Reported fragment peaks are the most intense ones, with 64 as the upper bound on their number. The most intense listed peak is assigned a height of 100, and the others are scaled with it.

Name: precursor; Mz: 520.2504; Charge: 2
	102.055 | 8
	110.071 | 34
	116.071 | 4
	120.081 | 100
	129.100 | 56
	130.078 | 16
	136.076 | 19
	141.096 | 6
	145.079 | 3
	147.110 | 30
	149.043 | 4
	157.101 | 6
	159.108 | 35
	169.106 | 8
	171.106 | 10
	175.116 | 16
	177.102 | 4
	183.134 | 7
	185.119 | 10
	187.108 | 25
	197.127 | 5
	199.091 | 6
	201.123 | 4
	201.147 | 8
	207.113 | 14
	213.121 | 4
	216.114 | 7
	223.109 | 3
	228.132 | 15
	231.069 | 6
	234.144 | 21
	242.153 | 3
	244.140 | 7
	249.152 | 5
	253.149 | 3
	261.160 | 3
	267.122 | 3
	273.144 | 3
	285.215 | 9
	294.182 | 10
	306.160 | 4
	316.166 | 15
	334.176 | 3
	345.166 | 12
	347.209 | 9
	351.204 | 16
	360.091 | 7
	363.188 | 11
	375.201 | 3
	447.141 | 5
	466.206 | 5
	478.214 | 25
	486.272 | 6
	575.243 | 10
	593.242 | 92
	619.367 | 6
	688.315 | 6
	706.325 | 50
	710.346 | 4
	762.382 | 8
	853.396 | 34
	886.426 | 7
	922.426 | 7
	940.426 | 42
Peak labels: 234.144 y_2+ | 363.188 y_3+ | 478.214 y_4+ | 593.242 y_5+ | 706.325 y_6+ | 853.396 y_7+ | 940.426 y_8+ | 187.108 b_2+ | 334.176 b_3+ | 688.315 y_6-H2O+ | 316.166 b_3-H2O+ | 261.160 internal FI | 102.055 immonium E | 120.081 immonium F
Leading candidate: VSFIN(+0.98)DESK
Estimated probability: 99%
Mods: deamidation on N5; Calculated monoisotopic mass: 1038.4870 Da; Bonds covered: 7 of 8; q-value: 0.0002; Stretches of unproven order: S8-K9

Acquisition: The proteins had been digested by trypsin.